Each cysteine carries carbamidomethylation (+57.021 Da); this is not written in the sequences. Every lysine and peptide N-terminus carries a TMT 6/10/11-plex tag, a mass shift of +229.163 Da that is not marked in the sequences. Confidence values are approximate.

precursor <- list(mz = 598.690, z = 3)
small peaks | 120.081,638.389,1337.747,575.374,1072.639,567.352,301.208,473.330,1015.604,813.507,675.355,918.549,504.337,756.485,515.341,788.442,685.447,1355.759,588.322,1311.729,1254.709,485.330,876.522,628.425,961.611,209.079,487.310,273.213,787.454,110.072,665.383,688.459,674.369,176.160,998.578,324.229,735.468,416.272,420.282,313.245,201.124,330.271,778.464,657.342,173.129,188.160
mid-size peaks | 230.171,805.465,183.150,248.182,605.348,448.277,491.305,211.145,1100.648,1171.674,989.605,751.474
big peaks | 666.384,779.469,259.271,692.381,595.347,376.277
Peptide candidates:
1. AFFALPLLSNDK | very high
Mods: only the fixed ones
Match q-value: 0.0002
Organism: Bacillus subtilis
Order taken from the database: none
Fragment matches: {"666.384": "b4", "779.469": "b5", "692.381": "y4", "595.347": "b3", "376.277": "y1", "230.171": "tag ion", "805.465": "y5", "183.150": "int(LP-CO)", "605.348": "y3", "448.277": "b2", "491.305": "y2", "211.145": "int(LP)", "989.605": "b7", "751.474": "a5", "120.081": "immonium F", "638.389": "a4", "567.352": "a3", "301.208": "b1", "1015.604": "y7", "675.355": "y4-NH3", "918.549": "y6", "788.442": "y5-NH3", "588.322": "y3-NH3", "876.522": "b6", "961.611": "a7", "273.213": "a1", "787.454": "y5-H2O", "665.383": "y10-NH3++", "674.369": "y4-H2O", "998.578": "y7-NH3", "324.229": "int(LPL)", "420.282": "a2", "201.124": "int(LS)", "173.129": "int(LS-CO)"}

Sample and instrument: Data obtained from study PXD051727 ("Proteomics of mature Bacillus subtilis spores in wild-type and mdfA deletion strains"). This one is from Bacillus subtilis PY79. Conditions of this sample: strain: PY79; material: mature spores; extract: high pH reversed-phase peptide fraction; fraction: 8. The digest was prepared with trypsin. Acquisition was done on Orbitrap Fusion.